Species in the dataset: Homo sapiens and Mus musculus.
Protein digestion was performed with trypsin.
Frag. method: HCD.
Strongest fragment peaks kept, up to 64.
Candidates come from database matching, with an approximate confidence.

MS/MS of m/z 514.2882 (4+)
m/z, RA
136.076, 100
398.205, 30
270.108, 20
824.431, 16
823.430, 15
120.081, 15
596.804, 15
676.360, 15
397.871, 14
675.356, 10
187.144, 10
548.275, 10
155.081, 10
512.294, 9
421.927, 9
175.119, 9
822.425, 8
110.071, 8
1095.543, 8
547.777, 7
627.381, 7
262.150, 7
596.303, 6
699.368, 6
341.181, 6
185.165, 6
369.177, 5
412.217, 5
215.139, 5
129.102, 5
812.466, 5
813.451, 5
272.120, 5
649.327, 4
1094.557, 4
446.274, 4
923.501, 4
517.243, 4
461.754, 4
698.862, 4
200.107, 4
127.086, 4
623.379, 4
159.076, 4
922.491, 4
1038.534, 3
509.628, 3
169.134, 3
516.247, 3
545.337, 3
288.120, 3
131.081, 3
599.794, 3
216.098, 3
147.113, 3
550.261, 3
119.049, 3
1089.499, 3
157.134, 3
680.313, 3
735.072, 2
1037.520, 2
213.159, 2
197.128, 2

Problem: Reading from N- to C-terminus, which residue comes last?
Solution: Residue: arginine (R).

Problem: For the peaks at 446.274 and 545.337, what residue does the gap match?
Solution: Gap: 99.063 | Match: valine (V) | Residue mass: 99.068

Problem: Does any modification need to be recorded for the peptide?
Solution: Modified: yes (carbamidomethylation on C1).

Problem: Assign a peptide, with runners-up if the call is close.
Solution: C(+57.02)RYSGLQPHVVVLVATVR
Estimated probability: 0.99

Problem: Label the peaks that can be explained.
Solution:
| m/z | ion |
|---|---|
| 110.071 | immonium H |
| 136.076 | immonium Y |
| 159.076 | b2++ |
| 175.119 | y1 |
| 369.177 | b6++ |
| 446.274 | y4 |
| 545.337 | y5 |
| 550.261 | b9++ |
| 599.794 | b10++ |
| 649.327 | b11++ |
| 698.862 | b12++ |
| 699.368 | b12++ isotope |

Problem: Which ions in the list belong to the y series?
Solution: y1, y4 and y5.

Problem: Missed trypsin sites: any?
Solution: 1; cleavage was missed after R2.

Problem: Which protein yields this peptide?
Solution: C-1-tetrahydrofolate synthase, cytoplasmic (Mthfd1, Q922D8, Mus musculus), residues 685 to 702.